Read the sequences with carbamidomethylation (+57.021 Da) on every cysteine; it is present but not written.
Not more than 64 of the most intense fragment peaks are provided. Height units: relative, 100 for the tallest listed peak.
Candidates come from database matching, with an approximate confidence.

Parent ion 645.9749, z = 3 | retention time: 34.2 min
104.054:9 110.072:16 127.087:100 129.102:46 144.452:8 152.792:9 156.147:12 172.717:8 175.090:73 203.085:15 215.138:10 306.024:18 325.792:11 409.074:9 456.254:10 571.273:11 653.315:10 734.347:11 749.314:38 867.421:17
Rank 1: AMADELSEKQVYDAHTK (probable, 90%)
Modified residues: none
Theoretical neutral mass: 1934.9044 Da
Bond coverage: 5 of 16
From protein: Caveolin-1 (CAV1, Q03135)
Organism: Homo sapiens
Measured neutral mass: 1934.903 Da
Residues the ladder does not order: A1-M2, A3-L6, S7-V11, A14-K17
Fragment annotation:
immonium M: 104.054
immonium H: 110.072
y1-H2O: 129.102
a2: 175.090
b2: 203.085
y4: 456.254
y5: 571.273
y11 2+: 653.315
y6: 734.347
y15 2+: 867.421

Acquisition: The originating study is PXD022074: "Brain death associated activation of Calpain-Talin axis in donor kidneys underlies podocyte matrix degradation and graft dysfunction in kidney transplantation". The sample derives from Homo sapiens. Sample conditions: run type: fraction series; material: kidney cortex biopsy, pooled; fraction: gel slice 05. Protein digestion was performed with trypsin. Which instrument? Q Exactive HF.